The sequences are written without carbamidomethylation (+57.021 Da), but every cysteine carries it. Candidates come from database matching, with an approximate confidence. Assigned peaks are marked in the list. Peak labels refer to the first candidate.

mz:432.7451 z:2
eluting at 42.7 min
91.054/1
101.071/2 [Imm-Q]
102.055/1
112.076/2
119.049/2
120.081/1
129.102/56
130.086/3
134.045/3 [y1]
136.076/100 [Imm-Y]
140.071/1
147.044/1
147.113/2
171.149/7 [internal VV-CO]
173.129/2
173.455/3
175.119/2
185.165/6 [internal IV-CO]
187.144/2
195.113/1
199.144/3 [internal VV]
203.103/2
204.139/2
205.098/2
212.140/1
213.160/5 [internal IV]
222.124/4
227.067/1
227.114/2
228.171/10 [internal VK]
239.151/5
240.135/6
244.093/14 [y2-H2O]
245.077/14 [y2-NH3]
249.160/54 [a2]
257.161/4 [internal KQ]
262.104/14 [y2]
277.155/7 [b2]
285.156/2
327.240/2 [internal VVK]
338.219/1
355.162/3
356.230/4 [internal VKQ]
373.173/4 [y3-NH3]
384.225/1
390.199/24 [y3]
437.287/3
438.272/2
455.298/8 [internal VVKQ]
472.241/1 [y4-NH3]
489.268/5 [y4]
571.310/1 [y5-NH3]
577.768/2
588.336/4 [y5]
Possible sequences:
1. YIVVKQD 99%
PTMs: none; Monoisotopic mass: 863.4753 Da; Precursor mass error: +0.4 ppm; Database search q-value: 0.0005; Protein: Small ribosomal subunit protein bS6 (rpsF, Q8RIE3); Residues: 88-94; Species: Fusobacterium nucleatum; Precursor neutral mass: 863.476 Da; Order not fixed by the main ion series: Y1-I2

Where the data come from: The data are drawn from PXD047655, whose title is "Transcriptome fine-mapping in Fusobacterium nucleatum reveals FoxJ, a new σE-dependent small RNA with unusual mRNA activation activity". Sample from Fusobacterium nucleatum subsp. nucleatum ATCC 23726. Recorded for this sample: strain: ATCC 23726; material: cells; genome: NZ_CP028109.1. Protein digestion was performed with trypsin. Fragment spectra were generated by HCD and measured on Orbitrap Fusion.